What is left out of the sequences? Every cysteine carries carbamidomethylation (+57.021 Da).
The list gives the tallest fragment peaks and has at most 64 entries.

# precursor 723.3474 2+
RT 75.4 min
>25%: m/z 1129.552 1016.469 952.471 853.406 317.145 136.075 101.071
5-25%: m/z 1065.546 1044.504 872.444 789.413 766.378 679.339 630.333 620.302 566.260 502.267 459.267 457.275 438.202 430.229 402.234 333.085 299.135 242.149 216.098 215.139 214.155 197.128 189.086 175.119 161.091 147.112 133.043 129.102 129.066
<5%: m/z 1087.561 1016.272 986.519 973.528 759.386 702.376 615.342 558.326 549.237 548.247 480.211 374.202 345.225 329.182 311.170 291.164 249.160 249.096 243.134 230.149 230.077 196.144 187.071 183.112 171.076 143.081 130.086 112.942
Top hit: TSQIYSSIQM(+15.99)GSK (secure)
Mods: oxidation on M10 | Calculated monoisotopic mass: 1444.6868 Da | Precursor mass error: -4.5 ppm | Matched intensity: 76% | Bond coverage: 10 of 12 | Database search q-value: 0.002 | Neutral mass: 1444.680 Da | Residues whose order the peaks leave open: T1-S2, G11-S12
What each peak is: 147.11 (y1+), 291.16 (y3+), 438.20 (y4+), 566.26 (y5+), 679.34 (y6+), 766.38 (y7+), 853.41 (y8+), 1016.47 (y9+), 1129.55 (y10+), 189.09 (b2+), 317.15 (b3+), 430.23 (b4+), 129.10 (y1-H2O+), 130.09 (y1-NH3+), 374.20 (y4-CH4SO+), 548.25 (y5-H2O+), 549.24 (y5-NH3+), 615.34 (y6-CH4SO+), 702.38 (y7-CH4SO+), 789.41 (y8-CH4SO+), 952.47 (y9-CH4SO+), 620.30 (y11-H2O++), 171.08 (b2-H2O+), 299.14 (b3-H2O+), 161.09 (a2+), 402.23 (a4+), 214.16 (int(QI-CO)), 216.10 (int(SQ)), 242.15 (int(QI)), 311.17 (int(SQI-H2O)), 329.18 (int(SQI)), 101.07 (Q immonium), 136.08 (Y immonium)

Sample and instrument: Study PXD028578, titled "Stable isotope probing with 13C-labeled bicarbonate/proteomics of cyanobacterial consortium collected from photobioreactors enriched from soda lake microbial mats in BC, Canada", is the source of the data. Sample from Phormidium sp. OSCR. The sample: material: cell pellet; treatment: 13C-bicarbonate (2% 13C); setting: stirred photobioreactor, 16:8 h light:dark. The peptides come from proteins digested with trypsin. Fragmentation: HCD; instrument: Q Exactive.